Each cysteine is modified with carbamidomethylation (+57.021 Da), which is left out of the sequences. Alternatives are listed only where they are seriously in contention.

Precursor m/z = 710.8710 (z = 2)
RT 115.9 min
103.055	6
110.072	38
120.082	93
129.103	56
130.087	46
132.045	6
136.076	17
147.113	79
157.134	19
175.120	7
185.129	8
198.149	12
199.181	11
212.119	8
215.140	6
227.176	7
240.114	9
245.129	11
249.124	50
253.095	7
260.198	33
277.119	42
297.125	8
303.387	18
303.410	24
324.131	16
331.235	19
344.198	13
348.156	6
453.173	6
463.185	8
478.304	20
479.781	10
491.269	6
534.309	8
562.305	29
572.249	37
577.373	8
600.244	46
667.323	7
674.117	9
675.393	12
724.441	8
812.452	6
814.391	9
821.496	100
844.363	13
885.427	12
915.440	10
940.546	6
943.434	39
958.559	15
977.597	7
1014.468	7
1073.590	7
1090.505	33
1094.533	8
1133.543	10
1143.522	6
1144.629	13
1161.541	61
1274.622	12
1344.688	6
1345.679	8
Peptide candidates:
1. FEADHPFVFAIK, high
Chemical formula: C70H97N15O17 | Cleavages seen: 10 of 11 | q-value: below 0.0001 | Species: Drosophila melanogaster | Precursor neutral mass: 1419.727 Da | Residues whose order the peaks leave open: F1-E2
Peak labels: imm H (110.072) | imm F (120.082) | y1-H2O (129.103) | y1-NH3 (130.087) | y1 (147.113) | internal-AI-CO (157.134) | internal-AI (185.129) | internal-PF (245.129) | a2 (249.124) | internal-DH (253.095) | y2 (260.198) | b2 (277.119) | internal-ADH (324.131) | y3 (331.235) | internal-PFV (344.198) | b3 (348.156) | internal-EADH (453.173) | b4 (463.185) | y4 (478.304) | y8^2 (479.781) | internal-PFVF (491.269) | internal-PFVFA (562.305) | a5 (572.249) | y5 (577.373) | b5 (600.244) | internal-PFVFAI (675.393) | y6 (724.441) | y7 (821.496) | b7 (844.363) | a8 (915.440) | b8 (943.434) | y8 (958.559) | y9 (1073.590) | b9 (1090.505) | a10 (1133.543) | b10-H2O (1143.522) | y10 (1144.629) | b10 (1161.541) | b11 (1274.622)

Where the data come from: Species sampled: Drosophila melanogaster. The peptides come from proteins digested with trypsin. These are HCD spectra.